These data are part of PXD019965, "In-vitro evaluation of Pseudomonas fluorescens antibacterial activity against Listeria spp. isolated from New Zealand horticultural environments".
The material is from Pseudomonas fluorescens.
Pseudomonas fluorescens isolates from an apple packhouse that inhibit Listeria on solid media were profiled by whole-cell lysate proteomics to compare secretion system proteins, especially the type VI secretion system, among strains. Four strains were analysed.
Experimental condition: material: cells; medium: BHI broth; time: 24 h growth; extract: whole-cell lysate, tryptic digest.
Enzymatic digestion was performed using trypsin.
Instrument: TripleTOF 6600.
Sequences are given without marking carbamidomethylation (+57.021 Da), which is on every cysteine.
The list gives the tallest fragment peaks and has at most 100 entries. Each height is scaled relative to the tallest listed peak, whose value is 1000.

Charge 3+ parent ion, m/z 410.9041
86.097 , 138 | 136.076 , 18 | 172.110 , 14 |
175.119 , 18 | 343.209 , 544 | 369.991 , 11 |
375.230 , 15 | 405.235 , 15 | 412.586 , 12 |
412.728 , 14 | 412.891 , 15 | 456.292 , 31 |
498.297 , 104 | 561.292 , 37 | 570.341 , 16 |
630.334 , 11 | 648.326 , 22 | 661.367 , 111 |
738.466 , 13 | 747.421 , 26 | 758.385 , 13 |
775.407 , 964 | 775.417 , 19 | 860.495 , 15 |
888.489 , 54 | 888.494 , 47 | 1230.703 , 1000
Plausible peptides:
* VRLEYNIPAR (confidence 0.99)
Modifications: none | Calculated mass: 1229.6881 Da | Precursor mass error: +2.0 ppm | Explained intensity: 92% | Bond coverage: 5 of 9 | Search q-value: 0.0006 | Observed mass: 1229.690 Da
Labelled peaks: immonium L/I = 86.097, immonium Y = 136.076, y3^2+ = 172.110, y1 = 175.119, y3 = 343.209, prec-17^3+ = 405.235, y4 = 456.292, b4 = 498.297, y5 = 570.341, b5 = 661.367, b6-17 = 758.385, b6 = 775.407, a7 = 860.495, b7 = 888.494, prec = 1230.703